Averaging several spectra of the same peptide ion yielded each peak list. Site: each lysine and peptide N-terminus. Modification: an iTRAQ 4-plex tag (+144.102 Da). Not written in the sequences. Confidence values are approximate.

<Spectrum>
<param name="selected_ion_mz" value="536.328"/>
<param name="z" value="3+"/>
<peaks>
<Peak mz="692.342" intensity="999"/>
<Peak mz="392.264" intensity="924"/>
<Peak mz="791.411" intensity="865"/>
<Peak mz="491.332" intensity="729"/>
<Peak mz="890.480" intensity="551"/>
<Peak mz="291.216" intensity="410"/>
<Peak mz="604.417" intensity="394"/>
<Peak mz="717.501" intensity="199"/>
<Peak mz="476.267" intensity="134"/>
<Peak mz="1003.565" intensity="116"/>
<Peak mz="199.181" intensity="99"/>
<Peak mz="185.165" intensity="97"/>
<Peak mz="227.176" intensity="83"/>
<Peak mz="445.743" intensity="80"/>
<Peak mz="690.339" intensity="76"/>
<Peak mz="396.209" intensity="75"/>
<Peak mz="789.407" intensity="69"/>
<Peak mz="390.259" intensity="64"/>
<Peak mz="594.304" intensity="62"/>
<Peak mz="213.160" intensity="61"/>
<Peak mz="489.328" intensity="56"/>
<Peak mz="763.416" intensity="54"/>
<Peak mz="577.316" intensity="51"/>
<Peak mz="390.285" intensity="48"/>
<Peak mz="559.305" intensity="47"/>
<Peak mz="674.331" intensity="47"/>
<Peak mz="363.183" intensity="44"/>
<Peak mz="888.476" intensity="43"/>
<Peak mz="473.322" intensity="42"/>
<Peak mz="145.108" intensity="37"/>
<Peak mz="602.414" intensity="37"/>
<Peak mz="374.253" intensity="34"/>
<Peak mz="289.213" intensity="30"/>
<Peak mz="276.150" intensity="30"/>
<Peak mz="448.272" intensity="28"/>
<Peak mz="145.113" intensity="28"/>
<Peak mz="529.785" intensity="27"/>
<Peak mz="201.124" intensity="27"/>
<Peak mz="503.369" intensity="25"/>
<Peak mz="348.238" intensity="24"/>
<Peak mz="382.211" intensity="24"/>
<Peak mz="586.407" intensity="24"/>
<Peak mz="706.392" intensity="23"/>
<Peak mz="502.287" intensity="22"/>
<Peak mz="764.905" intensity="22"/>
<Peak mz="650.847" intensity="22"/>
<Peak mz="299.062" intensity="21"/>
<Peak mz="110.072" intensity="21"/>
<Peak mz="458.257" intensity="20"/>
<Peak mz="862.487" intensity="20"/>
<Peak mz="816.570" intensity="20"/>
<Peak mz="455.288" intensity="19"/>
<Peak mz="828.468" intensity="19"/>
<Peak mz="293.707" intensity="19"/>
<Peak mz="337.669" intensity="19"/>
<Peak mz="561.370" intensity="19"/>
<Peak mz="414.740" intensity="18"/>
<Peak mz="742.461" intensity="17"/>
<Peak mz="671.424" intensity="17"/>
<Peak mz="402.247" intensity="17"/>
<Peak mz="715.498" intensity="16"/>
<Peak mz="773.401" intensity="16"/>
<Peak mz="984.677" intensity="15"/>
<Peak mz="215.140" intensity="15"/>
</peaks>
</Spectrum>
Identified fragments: 291.216 [y1], 392.264 [y2], 491.332 [y3], 604.417 [y4], 717.501 [y5], 816.570 [y6], 276.150 [b1], 363.183 [b2], 476.267 [b3], 577.316 [b4], 692.342 [b5], 791.411 [b6], 890.480 [b7], 1003.565 [b8], 374.253 [y2-H2O], 473.322 [y3-H2O], 586.407 [y4-H2O], 293.707 [y4-H2O^2], 458.257 [b3-H2O], 559.305 [b4-H2O], 674.331 [b5-H2O], 773.401 [b6-H2O], 448.272 [a3], 763.416 [a6], 862.487 [a7], 185.165 [int. VL-CO], 199.181 [int. LL-CO], 201.124 [int. SI], 213.160 [int. VL], 215.140 [int. IT], 227.176 [int. LL], 145.108 [cleaved tag]
Call: MSITDVVLLVTK, 99%
Mods: only the fixed ones
Molecular formula: C67[13C]6H131N15[15N]2O20S
Residues whose order the peaks leave open: none

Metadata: Taxon: Plasmodium falciparum. Fragmentation was done with HCD.